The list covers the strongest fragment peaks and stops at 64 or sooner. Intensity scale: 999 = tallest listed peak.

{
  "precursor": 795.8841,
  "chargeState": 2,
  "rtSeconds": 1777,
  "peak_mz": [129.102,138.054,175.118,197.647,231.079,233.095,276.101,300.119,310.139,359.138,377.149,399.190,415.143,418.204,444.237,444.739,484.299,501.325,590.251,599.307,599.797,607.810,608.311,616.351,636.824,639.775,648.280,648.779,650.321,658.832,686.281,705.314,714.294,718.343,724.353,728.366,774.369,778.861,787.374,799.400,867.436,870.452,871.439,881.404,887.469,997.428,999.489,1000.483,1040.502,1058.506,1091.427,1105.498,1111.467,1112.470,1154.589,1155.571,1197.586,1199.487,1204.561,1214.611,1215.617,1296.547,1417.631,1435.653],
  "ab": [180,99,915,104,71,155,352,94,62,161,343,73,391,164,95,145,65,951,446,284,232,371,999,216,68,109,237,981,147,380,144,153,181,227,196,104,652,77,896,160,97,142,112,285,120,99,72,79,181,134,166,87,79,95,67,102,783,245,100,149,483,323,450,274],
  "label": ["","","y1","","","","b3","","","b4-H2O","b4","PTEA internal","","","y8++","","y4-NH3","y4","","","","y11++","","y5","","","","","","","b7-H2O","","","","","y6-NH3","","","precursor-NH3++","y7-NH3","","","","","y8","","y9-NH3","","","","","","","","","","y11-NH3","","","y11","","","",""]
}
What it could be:
#1 SGMTPTEAAEDAVRR - good
Modifications: none
Chemical formula: C63H107N21O25S
Mass error: +4.3 ppm
Intensity explained: 36%
Precursor neutral mass: 1589.754 Da
Residues whose order the peaks leave open: S1-M3, P5-E7, A8-E10, A12-R14

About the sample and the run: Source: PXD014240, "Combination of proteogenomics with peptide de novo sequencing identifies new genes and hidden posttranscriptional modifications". The sample comes from Sordaria macrospora. Digested with trypsin.